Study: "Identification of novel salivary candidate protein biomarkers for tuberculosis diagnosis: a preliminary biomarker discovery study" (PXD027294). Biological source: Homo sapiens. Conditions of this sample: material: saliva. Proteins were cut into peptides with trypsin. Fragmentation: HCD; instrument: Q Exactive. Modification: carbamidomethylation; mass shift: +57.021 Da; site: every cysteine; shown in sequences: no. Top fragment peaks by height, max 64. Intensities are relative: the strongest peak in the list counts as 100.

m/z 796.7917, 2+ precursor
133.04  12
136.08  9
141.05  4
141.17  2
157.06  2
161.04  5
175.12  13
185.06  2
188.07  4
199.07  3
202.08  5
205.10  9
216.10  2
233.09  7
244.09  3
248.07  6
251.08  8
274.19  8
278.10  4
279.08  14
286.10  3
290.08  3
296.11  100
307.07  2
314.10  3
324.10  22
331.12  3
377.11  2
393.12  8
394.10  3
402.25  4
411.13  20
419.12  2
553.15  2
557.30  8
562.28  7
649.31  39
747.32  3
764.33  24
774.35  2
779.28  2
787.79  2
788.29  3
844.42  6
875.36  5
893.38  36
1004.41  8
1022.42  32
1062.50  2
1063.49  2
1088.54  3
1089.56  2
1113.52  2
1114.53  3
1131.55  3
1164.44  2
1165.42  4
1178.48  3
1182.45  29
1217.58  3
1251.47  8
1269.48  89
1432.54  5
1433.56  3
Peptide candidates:
  CYSCEEDSCQVR | secure, 99%
Molecular formula: C60H93N19O26S3
Theoretical neutral mass: 1591.5701 Da
Precursor mass error: -0.8 ppm
Matched intensity: 79%
Bond coverage: 11 of 11
Taxon: Homo sapiens
Precursor neutral mass: 1591.569 Da
Stretches of unproven order: none
Peak assignments: 133.04: a1, 136.08: immonium Y, 175.12: y1, 248.07: int. SC, 274.19: y2, 290.08: int. CE, 296.11: a2, 324.10: b2, 377.11: int. SCE, 393.12: b3-H2O, 402.25: y3, 411.13: b3, 419.12: int. CEE, 553.15: b4-H2O, 562.28: y4, 649.31: y5, 764.33: y6, 787.79: p-H2O++, 788.29: p-H2O++ isotope, 875.36: y7-H2O, 893.38: y7, 1004.41: y8-H2O, 1022.42: y8, 1164.44: y9-H2O, 1165.42: y9-NH3, 1182.45: y9, 1251.47: y10-H2O, 1269.48: y10, 1432.54: y11